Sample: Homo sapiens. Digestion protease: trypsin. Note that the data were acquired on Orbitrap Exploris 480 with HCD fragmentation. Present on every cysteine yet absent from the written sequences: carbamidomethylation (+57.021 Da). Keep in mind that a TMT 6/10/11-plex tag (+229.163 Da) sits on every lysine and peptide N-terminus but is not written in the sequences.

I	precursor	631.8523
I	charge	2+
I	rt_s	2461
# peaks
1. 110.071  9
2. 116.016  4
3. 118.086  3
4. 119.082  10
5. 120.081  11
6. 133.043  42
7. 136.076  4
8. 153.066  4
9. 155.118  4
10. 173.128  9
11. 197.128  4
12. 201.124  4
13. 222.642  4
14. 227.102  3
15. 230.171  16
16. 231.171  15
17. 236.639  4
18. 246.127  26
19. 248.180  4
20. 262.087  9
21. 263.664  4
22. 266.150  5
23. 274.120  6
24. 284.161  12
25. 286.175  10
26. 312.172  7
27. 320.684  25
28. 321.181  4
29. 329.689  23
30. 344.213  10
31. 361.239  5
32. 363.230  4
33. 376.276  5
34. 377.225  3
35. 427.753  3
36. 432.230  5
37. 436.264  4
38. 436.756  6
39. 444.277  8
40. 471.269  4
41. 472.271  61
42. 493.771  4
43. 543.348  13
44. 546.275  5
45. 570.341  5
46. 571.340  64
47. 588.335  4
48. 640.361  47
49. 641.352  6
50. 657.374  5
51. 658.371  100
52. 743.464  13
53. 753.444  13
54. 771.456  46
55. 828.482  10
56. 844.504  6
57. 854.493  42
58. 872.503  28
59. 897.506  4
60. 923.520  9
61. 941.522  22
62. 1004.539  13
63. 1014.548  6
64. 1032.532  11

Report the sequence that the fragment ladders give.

Precursor m/z 631.8523 at 2+ works out to 1261.690 Da neutral mass.

b series, read from the N-terminus, beginning at a proton (1.007):
b1 344.213: +343.206 = N with the terminal +229.16
b2 472.271: +128.058 = Q
b3 571.340: +99.069 = V
b4 658.371: +87.031 = S
b5 771.456: +113.085 = L/I
b6 872.503: +101.047 = T
b7 1032.532: +160.029 = C(+57.02)
The gap from the last b ion to the whole peptide (MH+, less water) is 212.15, which corresponds to tentatively L/I + V, order unknown

Combined: NQVSLTC{212.15}. These steps give only the mass of each gap. Read L as L or I.

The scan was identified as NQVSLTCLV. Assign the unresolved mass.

Gap 212.15 -> LV (212.152)
Calculated mass 1261.690 Da; observed 1261.690 Da.

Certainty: confident
Explained peaks:
y1 118.086
imm(C(cam)) 133.043
internal SL-CO 173.128
internal SL 201.124
whole tag 230.171
y2 231.171
internal CL-CO 246.127
internal TC 262.087
internal CL 274.120
b1 344.213
a2 444.277
b2 472.271
a3 543.348
b3 571.340
b4-H2O 640.361
b4 658.371
a5 743.464
b5-H2O 753.444
b5 771.456
a6 844.504
b6-H2O 854.493
b6 872.503
a7 1004.539
b7 1032.532